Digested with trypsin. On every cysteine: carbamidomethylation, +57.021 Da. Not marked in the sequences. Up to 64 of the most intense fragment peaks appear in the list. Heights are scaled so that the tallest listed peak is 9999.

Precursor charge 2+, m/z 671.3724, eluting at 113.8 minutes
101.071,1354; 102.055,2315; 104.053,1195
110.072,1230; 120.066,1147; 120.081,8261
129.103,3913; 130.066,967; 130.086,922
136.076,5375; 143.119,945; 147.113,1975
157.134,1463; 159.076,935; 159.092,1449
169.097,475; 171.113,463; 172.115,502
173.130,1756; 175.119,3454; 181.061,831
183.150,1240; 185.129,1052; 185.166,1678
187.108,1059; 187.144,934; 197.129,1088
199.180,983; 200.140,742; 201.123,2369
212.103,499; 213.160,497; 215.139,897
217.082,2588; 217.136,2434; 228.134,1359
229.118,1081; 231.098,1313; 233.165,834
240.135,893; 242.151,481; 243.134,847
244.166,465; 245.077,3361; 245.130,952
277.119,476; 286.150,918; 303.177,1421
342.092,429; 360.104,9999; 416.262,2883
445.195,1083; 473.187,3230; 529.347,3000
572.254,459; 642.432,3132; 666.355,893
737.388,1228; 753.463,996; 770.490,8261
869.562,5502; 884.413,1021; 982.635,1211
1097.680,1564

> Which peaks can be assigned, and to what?
y1 at 175.119 | y2 at 303.177 | y3 at 416.262 | y4 at 529.347 | y5 at 642.432 | y6 at 770.490 | y7 at 869.562 | y8 at 982.635 | y9 at 1097.680 | b2 at 245.077 | b3 at 360.104 | b4 at 473.187 | b5 at 572.254 | y2-17 at 286.150 | y6-17 at 753.463 | b3-18 at 342.092 | a2 at 217.082 | a4 at 445.195 | internal LV-28 at 185.166 | internal VQ-28 at 200.140 | internal DL-28 at 201.123 | internal LV at 213.160 | internal VQ at 228.134 | internal DL at 229.118 | internal QL at 242.151 | Imm-Q at 101.071 | Imm-E at 102.055

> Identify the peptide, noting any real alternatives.
DEDLVQLLLQR
Certainty: firm, 99%

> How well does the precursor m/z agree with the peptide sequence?
The m/z calculates to 671.3723, so the error is +0.2 ppm.

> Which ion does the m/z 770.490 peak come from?
m/z 770.490 represents y6, namely the last 6 residues (QLLLQR), charge 1+.

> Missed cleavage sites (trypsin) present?
Count: 0.